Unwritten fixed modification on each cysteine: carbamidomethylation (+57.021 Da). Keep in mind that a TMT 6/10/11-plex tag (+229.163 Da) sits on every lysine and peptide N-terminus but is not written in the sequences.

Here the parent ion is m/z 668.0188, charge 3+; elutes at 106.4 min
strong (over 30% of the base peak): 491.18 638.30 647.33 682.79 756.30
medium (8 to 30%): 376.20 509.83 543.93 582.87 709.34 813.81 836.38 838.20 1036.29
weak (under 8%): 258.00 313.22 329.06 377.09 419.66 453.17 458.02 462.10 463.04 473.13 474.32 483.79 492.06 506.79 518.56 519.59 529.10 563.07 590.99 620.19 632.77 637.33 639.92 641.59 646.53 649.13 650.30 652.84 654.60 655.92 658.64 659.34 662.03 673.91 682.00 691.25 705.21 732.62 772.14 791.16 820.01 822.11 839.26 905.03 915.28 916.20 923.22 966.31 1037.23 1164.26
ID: MTTCISLQEAFDK
Estimated confidence: high, 99%
Mods: only the fixed ones; Chemical formula: C81[13C]8H146N18[15N]2O27S2; Calculated mass: 2001.0317 Da; Error: +1.4 ppm; Intensity explained: 78%; Cleavages seen: 7 of 12; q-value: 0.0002; Organism: Mus musculus; Neutral mass: 2001.035 Da; Residues whose order the peaks leave open: M1-I5, S6-L7
Matched peaks: 376.20 y1 | 377.09 y1+i | 453.17 b6-18^2 | 483.79 y6^2 | 491.18 y2 | 492.06 y2+i | 509.83 b7-18^2 | 582.87 b8^2 | 638.30 y3 | 647.33 b9^2 | 682.79 b10^2 | 705.21 b4-18 | 709.34 y4 | 756.30 b11^2 | 813.81 b12^2 | 836.38 b5 | 838.20 y5 | 839.26 y5+i | 1036.29 b7 | 1037.23 b7+i

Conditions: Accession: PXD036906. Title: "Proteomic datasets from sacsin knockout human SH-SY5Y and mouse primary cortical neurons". Biological source: Mus musculus. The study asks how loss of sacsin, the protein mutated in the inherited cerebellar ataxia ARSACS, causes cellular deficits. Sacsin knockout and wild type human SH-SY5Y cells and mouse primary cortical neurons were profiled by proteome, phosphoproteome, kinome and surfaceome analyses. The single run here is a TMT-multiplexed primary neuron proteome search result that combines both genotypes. Proteins were digested with trypsin. Ion dissociation was performed by CID. MS2 resolution: low (0.5 m/z tolerance).